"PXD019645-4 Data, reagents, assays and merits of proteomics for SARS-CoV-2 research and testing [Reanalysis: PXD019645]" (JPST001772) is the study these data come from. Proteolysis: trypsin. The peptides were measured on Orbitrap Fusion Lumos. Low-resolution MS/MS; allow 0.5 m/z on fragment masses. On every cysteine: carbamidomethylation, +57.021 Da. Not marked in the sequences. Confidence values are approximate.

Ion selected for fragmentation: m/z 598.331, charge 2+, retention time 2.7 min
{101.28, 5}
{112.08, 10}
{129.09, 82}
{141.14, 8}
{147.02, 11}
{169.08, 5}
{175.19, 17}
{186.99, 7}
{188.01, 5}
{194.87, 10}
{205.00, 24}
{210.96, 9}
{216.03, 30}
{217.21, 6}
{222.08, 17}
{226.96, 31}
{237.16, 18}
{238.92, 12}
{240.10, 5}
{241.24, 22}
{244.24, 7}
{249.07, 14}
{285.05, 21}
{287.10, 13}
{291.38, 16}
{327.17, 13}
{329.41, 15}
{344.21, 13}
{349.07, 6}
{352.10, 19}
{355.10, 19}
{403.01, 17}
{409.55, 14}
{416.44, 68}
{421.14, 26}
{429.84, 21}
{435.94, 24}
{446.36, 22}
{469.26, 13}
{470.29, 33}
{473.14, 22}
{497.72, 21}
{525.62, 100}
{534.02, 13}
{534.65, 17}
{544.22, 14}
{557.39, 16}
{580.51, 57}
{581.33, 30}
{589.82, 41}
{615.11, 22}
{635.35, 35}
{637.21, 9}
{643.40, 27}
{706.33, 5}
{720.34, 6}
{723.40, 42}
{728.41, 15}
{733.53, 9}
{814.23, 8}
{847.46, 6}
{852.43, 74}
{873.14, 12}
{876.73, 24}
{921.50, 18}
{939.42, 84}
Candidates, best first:
1. KQSEAVHLQR, moderate, 75%
2. KQSEAVHIQR, very low, 25%
The I/L forms fit the peaks equally well.
Neutral mass: 1194.647 Da
Marked peaks, assuming the first: a1 101.28, y1 175.19, y2-18 285.05, b3-17 327.17, b3 344.21, y3 416.44, y8^2 470.29, b4 473.14, b5 544.22, b6 643.40, y6-17 706.33, y6 723.40, y7 852.43, y8-18 921.50, y8 939.42